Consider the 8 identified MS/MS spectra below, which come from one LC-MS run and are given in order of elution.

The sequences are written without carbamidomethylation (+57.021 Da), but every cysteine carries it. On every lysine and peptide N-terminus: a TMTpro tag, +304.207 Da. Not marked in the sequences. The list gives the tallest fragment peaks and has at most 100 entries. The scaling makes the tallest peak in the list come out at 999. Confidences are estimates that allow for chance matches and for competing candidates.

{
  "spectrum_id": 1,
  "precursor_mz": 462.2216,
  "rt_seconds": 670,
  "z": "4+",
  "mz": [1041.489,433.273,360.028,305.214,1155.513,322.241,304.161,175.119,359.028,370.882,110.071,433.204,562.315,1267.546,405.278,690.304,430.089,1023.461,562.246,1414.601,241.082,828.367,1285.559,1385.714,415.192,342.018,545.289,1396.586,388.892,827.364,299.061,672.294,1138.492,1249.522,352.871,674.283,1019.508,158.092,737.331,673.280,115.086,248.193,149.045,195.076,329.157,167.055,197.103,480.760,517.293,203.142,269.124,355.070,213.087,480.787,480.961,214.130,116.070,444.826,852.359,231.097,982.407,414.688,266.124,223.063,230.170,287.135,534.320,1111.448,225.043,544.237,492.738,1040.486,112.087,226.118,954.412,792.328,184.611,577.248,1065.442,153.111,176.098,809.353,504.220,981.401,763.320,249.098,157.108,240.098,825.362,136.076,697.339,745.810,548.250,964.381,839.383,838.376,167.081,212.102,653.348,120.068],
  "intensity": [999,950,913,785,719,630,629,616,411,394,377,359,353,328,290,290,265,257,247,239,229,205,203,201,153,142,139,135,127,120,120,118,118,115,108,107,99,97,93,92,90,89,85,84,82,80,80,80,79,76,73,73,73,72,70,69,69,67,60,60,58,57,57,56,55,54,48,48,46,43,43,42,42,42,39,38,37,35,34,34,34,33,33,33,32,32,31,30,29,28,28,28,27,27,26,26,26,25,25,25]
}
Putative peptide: QEEDGRHQEEER
Estimated probability: 99%
Other contenders: nothing close
Monoisotopic mass: 1844.8574 Da | Explained intensity: 46% | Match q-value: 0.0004
Assignments:
mz,ion
110.071,Imm-H
112.087,Imm-R-NH3
157.108,y1-H2O
158.092,y1-NH3
175.119,y1
214.130,internal-GR
266.124,internal-HQ
287.135,y2-NH3
304.161,y2
305.214,tag ion
329.157,internal-DGR
405.278,a1
415.192,y3-H2O
433.204,y3
433.273,b1
534.320,a2
544.237,y4-H2O
545.289,b2-NH3
562.246,y4
562.315,b2
672.294,y5-H2O
673.280,y5-NH3
690.304,y5
809.353,y6-H2O
827.364,y6
1019.508,b6
1023.461,y8-NH3
1040.486,y8
1138.492,y9-NH3
1155.513,y9

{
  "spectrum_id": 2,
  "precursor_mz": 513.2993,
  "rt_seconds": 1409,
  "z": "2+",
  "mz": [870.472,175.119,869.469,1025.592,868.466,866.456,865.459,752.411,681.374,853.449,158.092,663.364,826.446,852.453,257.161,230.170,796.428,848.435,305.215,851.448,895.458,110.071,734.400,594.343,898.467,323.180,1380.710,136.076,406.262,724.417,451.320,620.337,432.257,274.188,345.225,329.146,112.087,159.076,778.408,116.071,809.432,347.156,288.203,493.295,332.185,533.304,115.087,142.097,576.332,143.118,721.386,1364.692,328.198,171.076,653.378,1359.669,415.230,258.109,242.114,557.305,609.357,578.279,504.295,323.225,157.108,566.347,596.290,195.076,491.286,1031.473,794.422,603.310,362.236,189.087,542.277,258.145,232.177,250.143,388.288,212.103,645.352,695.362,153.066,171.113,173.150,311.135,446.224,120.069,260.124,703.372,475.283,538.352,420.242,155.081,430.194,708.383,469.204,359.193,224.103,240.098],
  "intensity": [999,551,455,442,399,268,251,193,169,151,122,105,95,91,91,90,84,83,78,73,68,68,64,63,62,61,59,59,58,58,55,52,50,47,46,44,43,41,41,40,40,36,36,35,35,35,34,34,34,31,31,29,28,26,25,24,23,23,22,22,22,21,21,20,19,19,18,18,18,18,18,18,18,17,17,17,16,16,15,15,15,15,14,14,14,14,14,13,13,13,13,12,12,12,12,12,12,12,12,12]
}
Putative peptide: TSTSAVR
Estimated probability: 99%
Other contenders: nothing close
Monoisotopic mass: 1024.5838 Da | Explained intensity: 37% | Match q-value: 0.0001
Assignments:
mz,ion
112.087,Imm-R-NH3
157.108,y1-H2O
158.092,y1-NH3
175.119,y1
242.114,internal-TSA-H2O
257.161,y2-NH3
258.145,internal-SAV
260.124,internal-TSA
274.188,y2
305.215,tag ion
328.198,y3-NH3
345.225,y3
347.156,internal-STSA
359.193,internal-TSAV
406.262,b1
415.230,y4-NH3
432.257,y4
475.283,b2-H2O
493.295,b2
504.295,p-H2O^2+
533.304,y5
566.347,a3
576.332,b3-H2O
594.343,b3
603.310,y6-NH3
620.337,y6
653.378,a4
663.364,b4-H2O
681.374,b4
724.417,a5
734.400,b5-H2O
752.411,b5
1025.592,p

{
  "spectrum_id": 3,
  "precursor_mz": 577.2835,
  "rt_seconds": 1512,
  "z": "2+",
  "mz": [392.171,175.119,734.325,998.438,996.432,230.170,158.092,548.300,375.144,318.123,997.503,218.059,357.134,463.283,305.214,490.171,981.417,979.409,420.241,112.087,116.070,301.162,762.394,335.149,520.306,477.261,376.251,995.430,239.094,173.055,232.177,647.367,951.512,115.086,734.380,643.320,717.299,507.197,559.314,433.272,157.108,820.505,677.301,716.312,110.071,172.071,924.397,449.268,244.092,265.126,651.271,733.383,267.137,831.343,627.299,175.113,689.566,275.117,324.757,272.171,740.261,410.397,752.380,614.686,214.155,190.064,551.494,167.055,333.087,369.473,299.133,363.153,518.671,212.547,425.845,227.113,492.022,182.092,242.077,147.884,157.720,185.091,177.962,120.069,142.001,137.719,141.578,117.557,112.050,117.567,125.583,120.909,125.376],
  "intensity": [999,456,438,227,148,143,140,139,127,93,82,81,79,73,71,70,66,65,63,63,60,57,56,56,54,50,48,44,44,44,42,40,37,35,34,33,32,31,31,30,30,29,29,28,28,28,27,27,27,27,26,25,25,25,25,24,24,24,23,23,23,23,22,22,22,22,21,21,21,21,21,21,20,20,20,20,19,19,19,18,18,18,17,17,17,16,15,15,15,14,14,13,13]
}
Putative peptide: DGAVDGCR
Estimated probability: 99%
Other contenders: nothing close
Monoisotopic mass: 1152.5518 Da | Explained intensity: 58% | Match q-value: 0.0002
Assignments:
mz,ion
112.087,Imm-R-NH3
157.108,y1-H2O
158.092,y1-NH3
173.055,internal-DG
175.119,y1
190.064,internal-GC-CO
218.059,internal-GC
305.214,tag ion
318.123,y2-NH3
333.087,internal-DGC
335.149,y2
375.144,y3-NH3
392.171,y3
420.241,b1
449.268,a2
477.261,b2
490.171,y4-NH3
507.197,y4
520.306,a3
548.300,b3
647.367,b4
677.301,y6
716.312,y7-H2O
717.299,y7-NH3
734.325,y7
762.394,b5

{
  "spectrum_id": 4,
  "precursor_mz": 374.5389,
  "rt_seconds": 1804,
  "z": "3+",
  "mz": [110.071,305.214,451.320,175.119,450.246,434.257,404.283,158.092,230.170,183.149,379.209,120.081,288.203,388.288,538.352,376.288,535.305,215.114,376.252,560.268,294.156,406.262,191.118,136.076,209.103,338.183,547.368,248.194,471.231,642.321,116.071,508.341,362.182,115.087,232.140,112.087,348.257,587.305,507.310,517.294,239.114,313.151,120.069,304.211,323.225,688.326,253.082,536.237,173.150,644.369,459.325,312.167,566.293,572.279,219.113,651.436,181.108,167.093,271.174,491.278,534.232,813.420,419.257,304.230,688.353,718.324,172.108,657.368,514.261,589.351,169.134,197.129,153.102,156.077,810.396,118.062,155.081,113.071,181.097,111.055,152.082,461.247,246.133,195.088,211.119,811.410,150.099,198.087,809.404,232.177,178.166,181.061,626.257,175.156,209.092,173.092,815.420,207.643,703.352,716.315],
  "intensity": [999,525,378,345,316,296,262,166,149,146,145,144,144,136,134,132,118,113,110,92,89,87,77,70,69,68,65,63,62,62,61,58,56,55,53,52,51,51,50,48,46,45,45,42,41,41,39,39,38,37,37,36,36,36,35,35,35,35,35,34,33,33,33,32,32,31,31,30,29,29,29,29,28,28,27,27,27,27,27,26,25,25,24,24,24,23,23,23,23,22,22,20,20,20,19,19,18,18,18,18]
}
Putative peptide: ETHAFGR
Estimated probability: 99%
Other contenders: nothing close
Monoisotopic mass: 1120.5950 Da | Explained intensity: 47% | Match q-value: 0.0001
Assignments:
mz,ion
110.071,Imm-H
112.087,Imm-R-NH3
120.081,Imm-F
158.092,y1-NH3
175.119,y1
215.114,y2-NH3
232.140,y2
294.156,y5^2+
305.214,tag ion
362.182,y3-NH3
379.209,y3
406.262,a1
434.257,b1
450.246,y4
507.310,a2
517.294,b2-H2O
535.305,b2
587.305,y5
644.369,a3
688.353,y6

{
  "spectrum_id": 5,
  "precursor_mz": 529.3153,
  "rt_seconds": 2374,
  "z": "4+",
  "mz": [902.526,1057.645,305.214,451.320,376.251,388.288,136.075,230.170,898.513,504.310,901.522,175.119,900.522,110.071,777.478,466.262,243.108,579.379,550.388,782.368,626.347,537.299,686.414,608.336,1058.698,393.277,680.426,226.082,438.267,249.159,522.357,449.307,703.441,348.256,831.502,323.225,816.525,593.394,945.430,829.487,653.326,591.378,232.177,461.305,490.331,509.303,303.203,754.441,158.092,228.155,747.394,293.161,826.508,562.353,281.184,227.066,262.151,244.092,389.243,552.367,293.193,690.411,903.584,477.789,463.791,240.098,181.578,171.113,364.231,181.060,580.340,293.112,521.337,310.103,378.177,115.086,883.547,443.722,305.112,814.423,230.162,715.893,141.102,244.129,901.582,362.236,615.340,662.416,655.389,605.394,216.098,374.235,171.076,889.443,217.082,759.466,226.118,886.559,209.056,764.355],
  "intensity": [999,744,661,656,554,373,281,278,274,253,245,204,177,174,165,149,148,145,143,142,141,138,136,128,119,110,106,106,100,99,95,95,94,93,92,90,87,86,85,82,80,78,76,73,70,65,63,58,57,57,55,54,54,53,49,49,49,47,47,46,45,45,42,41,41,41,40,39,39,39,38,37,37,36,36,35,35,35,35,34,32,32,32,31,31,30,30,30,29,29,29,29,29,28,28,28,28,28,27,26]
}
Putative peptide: AQQDTGKPTQK
Estimated probability: 99%
Other contenders: nothing close
Monoisotopic mass: 2113.2313 Da | Explained intensity: 27% | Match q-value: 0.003
Assignments:
mz,ion
305.214,tag ion
348.256,a1
376.251,b1
389.243,y4^2+
451.320,y1
504.310,b2
562.353,y2-NH3
579.379,y2
580.340,y10^3+
591.378,internal-TGK
605.394,y5^2+
615.340,b3-NH3
662.416,y3-H2O
680.426,y3
747.394,b4
759.466,y4-H2O
777.478,y4

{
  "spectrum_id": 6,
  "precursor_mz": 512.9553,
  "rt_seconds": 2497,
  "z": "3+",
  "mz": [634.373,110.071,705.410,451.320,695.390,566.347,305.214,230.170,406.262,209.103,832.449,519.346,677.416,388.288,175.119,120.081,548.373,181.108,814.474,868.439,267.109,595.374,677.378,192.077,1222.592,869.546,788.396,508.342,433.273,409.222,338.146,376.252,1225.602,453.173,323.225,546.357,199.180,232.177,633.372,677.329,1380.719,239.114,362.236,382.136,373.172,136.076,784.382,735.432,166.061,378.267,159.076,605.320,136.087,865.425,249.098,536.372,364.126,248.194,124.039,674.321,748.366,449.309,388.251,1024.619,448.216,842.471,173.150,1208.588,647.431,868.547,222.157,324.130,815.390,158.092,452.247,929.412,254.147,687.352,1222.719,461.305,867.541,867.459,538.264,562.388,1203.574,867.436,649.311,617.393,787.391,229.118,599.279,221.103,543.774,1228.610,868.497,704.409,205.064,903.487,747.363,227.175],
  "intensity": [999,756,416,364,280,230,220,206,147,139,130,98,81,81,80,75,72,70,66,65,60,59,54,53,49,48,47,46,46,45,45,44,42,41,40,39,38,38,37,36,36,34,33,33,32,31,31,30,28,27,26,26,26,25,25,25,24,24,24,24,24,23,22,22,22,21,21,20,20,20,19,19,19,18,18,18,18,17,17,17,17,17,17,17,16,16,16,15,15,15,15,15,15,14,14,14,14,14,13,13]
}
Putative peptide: TLDAHEDK
Estimated probability: 99%
Other contenders: nothing close
Monoisotopic mass: 1535.8441 Da | Explained intensity: 66% | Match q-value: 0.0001
Assignments:
mz,ion
110.071,Imm-H
181.108,internal-AH-CO
209.103,internal-AH
229.118,internal-LD
239.114,internal-HE-CO
249.098,internal-HE-H2O
267.109,internal-HE
305.214,tag ion
324.130,internal-DAH
338.146,internal-AHE
364.126,internal-HED-H2O
378.267,a1
382.136,internal-HED
406.262,b1
451.320,y1
452.247,y5^2+
453.173,internal-DAHE
519.346,b2
543.774,b7^2+
566.347,y2
634.373,b3
677.378,y3-H2O
677.416,a4
695.390,y3
705.410,b4
814.474,a5
832.449,y4
842.471,b5
903.487,y5

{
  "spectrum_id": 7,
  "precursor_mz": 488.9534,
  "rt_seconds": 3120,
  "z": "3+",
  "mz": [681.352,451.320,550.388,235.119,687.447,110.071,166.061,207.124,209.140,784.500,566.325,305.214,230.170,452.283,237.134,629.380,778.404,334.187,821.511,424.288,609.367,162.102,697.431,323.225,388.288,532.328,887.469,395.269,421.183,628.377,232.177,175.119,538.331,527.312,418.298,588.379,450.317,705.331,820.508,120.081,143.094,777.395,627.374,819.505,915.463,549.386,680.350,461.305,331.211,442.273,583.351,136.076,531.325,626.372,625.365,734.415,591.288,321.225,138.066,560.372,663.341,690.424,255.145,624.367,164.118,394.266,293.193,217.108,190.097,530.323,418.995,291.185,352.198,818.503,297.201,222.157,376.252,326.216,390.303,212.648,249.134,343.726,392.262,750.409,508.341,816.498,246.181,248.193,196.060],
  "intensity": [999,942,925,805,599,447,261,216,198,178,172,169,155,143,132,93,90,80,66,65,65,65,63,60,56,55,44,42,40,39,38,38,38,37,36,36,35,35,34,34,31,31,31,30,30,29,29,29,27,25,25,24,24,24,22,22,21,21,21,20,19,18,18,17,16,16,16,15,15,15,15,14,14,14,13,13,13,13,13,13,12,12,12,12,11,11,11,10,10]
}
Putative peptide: FNDPHVK
Estimated probability: 99%
Other contenders: nothing close
Monoisotopic mass: 1463.8382 Da | Explained intensity: 74% | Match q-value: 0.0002
Assignments:
mz,ion
110.071,Imm-H
120.081,Imm-F
207.124,internal-PH-CO
209.140,internal-HV-CO
235.119,internal-PH
237.134,internal-HV
305.214,tag ion
334.187,internal-PHV
424.288,a1
451.320,y1
452.283,b1
538.331,a2
550.388,y2
566.325,b2
663.341,b3-H2O
681.352,b3
687.447,y3
750.409,a4
778.404,b4
784.500,y4
887.469,a5
915.463,b5

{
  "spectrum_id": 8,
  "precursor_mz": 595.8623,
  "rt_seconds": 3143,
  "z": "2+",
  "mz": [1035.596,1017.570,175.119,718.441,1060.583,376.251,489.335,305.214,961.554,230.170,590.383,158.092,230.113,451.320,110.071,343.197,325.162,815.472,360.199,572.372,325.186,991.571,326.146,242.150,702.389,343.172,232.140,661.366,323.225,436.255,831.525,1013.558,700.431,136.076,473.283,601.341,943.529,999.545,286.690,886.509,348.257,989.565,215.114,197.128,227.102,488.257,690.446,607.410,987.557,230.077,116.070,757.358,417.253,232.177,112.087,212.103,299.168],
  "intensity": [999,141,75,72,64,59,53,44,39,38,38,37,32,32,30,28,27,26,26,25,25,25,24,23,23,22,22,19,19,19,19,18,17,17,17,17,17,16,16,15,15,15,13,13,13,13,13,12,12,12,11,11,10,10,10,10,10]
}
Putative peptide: ALTQIQGR
Estimated probability: 99%
Other contenders: nothing close
Monoisotopic mass: 1189.7104 Da | Explained intensity: 28% | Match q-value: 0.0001
Assignments:
mz,ion
112.087,Imm-R-NH3
158.092,y1-NH3
175.119,y1
215.114,y2-NH3
232.140,y2
305.214,tag ion
325.186,internal-LTQ-H2O
343.172,y3-NH3
343.197,internal-LTQ
348.257,a1
360.199,y3
376.251,b1
473.283,y4
489.335,b2
572.372,b3-H2O
590.383,b3
601.341,y5
690.446,a4
700.431,b4-H2O
702.389,y6
718.441,b4
815.472,y7
831.525,b5

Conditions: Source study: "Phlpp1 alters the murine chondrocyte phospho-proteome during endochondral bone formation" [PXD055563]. The sample was taken from Mus musculus. Recorded for this sample: material: chondrocytes; extract: total protein (unenriched); fraction: 08. Proteolytic enzyme: trypsin. Run on Orbitrap Fusion Lumos.